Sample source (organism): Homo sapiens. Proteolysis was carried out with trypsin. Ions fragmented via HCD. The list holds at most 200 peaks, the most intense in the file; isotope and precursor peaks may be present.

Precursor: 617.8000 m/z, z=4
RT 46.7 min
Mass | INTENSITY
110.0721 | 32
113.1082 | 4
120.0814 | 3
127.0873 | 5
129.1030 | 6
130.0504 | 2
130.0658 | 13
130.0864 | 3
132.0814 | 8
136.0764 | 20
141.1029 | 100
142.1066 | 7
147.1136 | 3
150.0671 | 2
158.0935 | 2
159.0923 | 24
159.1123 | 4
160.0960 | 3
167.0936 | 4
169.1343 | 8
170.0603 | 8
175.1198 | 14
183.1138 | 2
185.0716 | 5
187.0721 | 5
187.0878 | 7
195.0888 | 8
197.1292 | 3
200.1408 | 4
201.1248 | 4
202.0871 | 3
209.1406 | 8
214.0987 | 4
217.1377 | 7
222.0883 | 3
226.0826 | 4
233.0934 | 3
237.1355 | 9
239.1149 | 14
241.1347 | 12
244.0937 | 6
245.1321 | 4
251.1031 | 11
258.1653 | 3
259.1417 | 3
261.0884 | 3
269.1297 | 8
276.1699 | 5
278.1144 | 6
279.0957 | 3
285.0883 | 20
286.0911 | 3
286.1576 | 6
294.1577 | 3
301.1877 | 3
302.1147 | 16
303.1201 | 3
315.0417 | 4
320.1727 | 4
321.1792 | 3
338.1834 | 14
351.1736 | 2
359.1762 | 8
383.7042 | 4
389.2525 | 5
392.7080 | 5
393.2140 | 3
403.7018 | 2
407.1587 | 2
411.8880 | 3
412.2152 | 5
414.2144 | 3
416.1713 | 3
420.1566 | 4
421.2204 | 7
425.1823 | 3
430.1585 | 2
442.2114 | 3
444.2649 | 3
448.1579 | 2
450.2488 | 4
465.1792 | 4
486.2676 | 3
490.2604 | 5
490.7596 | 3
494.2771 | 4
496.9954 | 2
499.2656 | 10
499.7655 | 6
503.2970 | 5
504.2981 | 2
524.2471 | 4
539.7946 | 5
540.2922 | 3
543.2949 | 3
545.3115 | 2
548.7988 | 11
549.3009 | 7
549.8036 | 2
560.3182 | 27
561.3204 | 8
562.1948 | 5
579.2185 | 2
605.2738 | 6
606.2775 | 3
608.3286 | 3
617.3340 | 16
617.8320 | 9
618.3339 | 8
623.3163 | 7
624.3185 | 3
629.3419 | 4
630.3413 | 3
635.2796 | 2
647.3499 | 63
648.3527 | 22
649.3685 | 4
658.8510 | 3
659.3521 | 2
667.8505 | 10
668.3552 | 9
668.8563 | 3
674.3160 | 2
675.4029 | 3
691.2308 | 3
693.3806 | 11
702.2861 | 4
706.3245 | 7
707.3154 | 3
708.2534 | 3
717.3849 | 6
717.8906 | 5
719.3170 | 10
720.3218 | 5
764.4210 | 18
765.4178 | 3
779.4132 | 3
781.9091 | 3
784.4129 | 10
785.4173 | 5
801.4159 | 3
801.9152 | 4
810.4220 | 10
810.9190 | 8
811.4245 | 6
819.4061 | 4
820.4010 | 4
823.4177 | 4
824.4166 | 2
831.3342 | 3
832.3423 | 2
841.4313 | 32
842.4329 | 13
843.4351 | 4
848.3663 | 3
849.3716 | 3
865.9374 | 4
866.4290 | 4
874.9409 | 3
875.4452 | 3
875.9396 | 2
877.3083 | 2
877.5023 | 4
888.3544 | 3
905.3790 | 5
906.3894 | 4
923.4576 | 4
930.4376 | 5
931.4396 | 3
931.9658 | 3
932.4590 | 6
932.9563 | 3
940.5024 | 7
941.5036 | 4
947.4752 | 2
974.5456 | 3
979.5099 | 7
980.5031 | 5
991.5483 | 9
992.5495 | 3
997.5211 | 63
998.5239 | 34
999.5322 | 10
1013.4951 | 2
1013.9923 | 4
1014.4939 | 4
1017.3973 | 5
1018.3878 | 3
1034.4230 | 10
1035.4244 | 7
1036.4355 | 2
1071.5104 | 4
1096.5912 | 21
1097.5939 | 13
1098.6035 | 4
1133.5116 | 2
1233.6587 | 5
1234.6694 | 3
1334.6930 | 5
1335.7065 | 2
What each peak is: 175.1198: y1, 276.1699: y2, 389.2525: y3, 503.2970: y4, 560.3182: y5, 647.3499: y6, 784.4129: y7, 392.7080: y7++, 841.4313: y8, 421.2204: y8++, 940.5024: y9, 997.5211: y10, 499.2656: y10++, 1096.5912: y11, 548.7988: y11++, 1233.6587: y12, 411.8880: y12+++, 1334.6930: y13, 667.8505: y13++, 717.3849: y14++, 781.9091: y15++, 810.4220: y16++, 874.9409: y17++, 931.9658: y18++, 1013.4951: y19++, 158.0935: y1-NH3, 259.1417: y2-NH3, 486.2676: y4-NH3, 543.2949: y5-NH3, 629.3419: y6-H2O, 383.7042: y7-H2O++, 823.4177: y8-H2O, 412.2152: y8-H2O++, 979.5099: y10-H2O, 490.2604: y10-H2O++, 539.7946: y11-H2O++, 608.3286: y12-H2O++, 658.8510: y13-H2O++, 801.4159: y16-H2O++, 801.9152: y16-NH3++, 865.9374: y17-H2O++, 425.1823: b3-H2O, 702.2861: b5-H2O, 831.3342: b6-H2O, 888.3544: b7-H2O, 1017.3973: b8-H2O, 1018.3878: b8-NH3, 167.0936: GH-CO internal, 183.1138: VT-H2O internal, 187.0721: EG internal, 195.0888: GH internal, 201.1248: VT internal, 209.1406: HV-CO internal, 226.0826: NE-H2O internal, 237.1355: HV internal, 239.1149: TH internal, 244.0937: NE internal, 278.1144: YN internal, 294.1577: HVG internal, 302.1147: WD internal, 320.1727: VTH-H2O internal, 338.1834: VTH internal, 407.1587: YNE internal, 430.1585: NEGE internal, 465.1792: WDY internal, 579.2185: WDYN internal, 110.0721: imm(H), 136.0764: imm(Y), 159.0923: imm(W), 160.0960: imm(W) isotope, 303.1201: WD internal isotope, 490.7596: y10-H2O++ isotope, 499.7655: y10++ isotope, 504.2981: y4 isotope, 540.2922: y11-H2O++ isotope, 549.3009: y11++ isotope, 549.8036: y11++ 2nd isotope, 561.3204: y5 isotope, 630.3413: y6-H2O isotope, 648.3527: y6 isotope, 659.3521: y13-H2O++ isotope, 668.3552: y13++ isotope, 668.8563: y13++ 2nd isotope, 717.8906: y14++ isotope, 785.4173: y7 isotope, 810.9190: y16++ isotope, 811.4245: y16++ 2nd isotope, 824.4166: y8-H2O isotope, 832.3423: b6-H2O isotope, 842.4329: y8 isotope, 843.4351: y8 2nd isotope, 875.4452: y17++ isotope, 875.9396: y17++ 2nd isotope, 932.4590: y18++ isotope, 932.9563: y18++ 2nd isotope, 941.5036: y9 isotope, 998.5239: y10 isotope, 999.5322: y10 2nd isotope, 1013.9923: y19++ isotope, 1014.4939: y19++ 2nd isotope, 1097.5939: y11 isotope, 1098.6035: y11 2nd isotope, 1234.6694: y12 isotope, 1335.7065: y13 isotope
Shortlist:
- [Acetyl]-VWDYNEGEVTHVGVGHSGNITR | 99%
Modified residues: acetylation on the N-terminus
Formula: C107H158N32O36
Calculated monoisotopic mass: 2467.1516 Da
Intensity explained: 59%
From protein: Cilia- and flagella-associated protein 52 (CFAP52, Q8N1V2)
Protein positions: 571-592
Taxon: Homo sapiens
Residues the ladder does not order: V1-D3